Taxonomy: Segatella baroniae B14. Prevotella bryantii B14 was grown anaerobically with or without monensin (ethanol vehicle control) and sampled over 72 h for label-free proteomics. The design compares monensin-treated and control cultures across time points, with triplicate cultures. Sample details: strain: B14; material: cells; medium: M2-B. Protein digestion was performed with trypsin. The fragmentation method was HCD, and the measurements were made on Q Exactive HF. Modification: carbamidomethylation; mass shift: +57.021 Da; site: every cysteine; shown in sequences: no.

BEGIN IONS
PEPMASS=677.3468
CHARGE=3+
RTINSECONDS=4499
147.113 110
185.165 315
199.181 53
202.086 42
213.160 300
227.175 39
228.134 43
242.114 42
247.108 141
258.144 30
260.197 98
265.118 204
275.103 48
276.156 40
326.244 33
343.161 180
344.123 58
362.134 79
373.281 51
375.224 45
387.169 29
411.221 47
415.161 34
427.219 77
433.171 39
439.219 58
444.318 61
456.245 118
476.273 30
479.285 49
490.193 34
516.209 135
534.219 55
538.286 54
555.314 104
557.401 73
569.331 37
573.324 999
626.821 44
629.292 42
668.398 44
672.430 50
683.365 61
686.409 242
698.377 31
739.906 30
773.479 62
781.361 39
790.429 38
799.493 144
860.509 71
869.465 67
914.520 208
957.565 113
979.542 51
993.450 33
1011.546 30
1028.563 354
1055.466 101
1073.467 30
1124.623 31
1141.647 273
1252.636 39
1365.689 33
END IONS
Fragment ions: 147.11 (y_1 +K), 260.20 (y_2 +I), 373.28 (y_3 +L), 444.32 (y_4 +A), 557.40 (y_5 +L), 672.43 (y_6 +D), 773.48 (y_7 +T), 860.51 (y_8 +S), 957.57 (y_9 +P), 479.29 (y_9^2+), 1252.64 (y_12 +GTD(na)), 626.82 (y_12^2+), 683.37 (y_13^2+ +I), 739.91 (y_14^2+ +I), 790.43 (y_15^2+ +T), 869.47 (y_17^2+ +SA), 1073.47 (b_10), 275.10 (b_2-H2O), 362.13 (b_3-H2O), 433.17 (b_4-H2O), 534.22 (b_5-H2O), 1055.47 (b_10-H2O), 265.12 (a_2)
Leading candidate: EYSATIIGTDPSTDLALIK plus a sodium ion in place of a proton (+21.982 Da), site not determined
Reliability: probable
Protein's organism: Segatella baroniae